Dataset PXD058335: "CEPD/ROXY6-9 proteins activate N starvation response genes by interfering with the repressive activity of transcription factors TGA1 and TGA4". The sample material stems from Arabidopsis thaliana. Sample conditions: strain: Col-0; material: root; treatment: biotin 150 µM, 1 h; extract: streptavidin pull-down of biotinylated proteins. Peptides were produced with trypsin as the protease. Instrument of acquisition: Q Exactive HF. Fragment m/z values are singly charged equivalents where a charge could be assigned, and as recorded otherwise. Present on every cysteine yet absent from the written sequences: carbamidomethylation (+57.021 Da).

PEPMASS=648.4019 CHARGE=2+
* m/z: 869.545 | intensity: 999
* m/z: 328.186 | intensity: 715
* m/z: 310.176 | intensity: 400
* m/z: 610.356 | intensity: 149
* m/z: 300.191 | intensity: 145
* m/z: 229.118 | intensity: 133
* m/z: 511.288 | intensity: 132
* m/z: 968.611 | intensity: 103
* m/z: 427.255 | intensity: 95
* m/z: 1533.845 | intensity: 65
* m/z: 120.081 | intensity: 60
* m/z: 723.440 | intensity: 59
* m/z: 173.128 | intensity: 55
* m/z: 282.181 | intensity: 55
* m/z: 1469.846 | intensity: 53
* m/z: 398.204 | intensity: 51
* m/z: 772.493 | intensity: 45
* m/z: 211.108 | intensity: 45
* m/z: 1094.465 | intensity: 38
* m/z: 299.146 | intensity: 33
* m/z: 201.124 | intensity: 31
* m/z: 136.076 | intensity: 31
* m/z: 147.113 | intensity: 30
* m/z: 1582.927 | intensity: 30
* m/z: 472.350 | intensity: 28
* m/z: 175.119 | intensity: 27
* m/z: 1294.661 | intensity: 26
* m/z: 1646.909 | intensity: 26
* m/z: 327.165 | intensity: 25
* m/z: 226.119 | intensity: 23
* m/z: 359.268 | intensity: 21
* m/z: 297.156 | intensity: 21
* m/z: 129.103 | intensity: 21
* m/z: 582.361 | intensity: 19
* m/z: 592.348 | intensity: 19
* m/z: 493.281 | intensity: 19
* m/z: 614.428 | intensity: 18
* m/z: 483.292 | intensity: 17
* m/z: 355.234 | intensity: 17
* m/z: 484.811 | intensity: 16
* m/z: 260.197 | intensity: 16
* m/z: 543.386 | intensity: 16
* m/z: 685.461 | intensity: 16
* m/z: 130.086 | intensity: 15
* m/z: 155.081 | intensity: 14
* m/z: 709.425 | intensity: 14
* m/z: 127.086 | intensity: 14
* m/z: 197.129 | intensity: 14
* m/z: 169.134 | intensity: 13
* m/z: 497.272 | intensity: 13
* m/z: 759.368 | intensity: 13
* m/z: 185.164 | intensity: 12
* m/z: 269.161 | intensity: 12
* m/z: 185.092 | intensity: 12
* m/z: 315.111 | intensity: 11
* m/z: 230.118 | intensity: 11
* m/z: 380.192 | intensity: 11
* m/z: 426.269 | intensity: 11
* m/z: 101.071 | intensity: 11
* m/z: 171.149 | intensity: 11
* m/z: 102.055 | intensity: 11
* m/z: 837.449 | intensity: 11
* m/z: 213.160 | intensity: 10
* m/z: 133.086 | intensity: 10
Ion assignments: 147.113 (y(1)+ +K) | 260.197 (y(2)+ +I) | 359.268 (y(3)+ +V) | 472.350 (y(4)+ +L) | 543.386 (y(5)+ +A) | 614.428 (y(6)+ +A) | 685.461 (y(7)+ +A) | 772.493 (y(8)+ +S) | 869.545 (y(9)+ +P) | 968.611 (y(10)+ +V) | 484.811 (y(10)++) | 229.118 (b(2)+ +(fo)-VT) | 328.186 (b(3)+ +V) | 427.255 (b(4)+ +V) | 129.103 (y(1)-H2O+) | 130.086 (y(1)-NH3+) | 426.269 (y(9)-H2O++) | 211.108 (b(2)-H2O+) | 310.176 (b(3)-H2O+) | 201.124 (a(2)+) | 300.191 (a(3)+) | 169.134 (int. VP-CO) | 185.092 (int. PS) | 185.164 (int. LV-CO) | 197.129 (int. VP) | 213.160 (int. LV) | 327.165 (int. PSAA) | 355.234 (int. AALV) | 398.204 (int. PSAAA) | 511.288 (int. PSAAAL)
Peptide: (fo)-VTVVPSAAALVIK
Confidence: likely, 80%
Other candidates: VT(fo)VVPSAAALVIK (unlikely, 10%)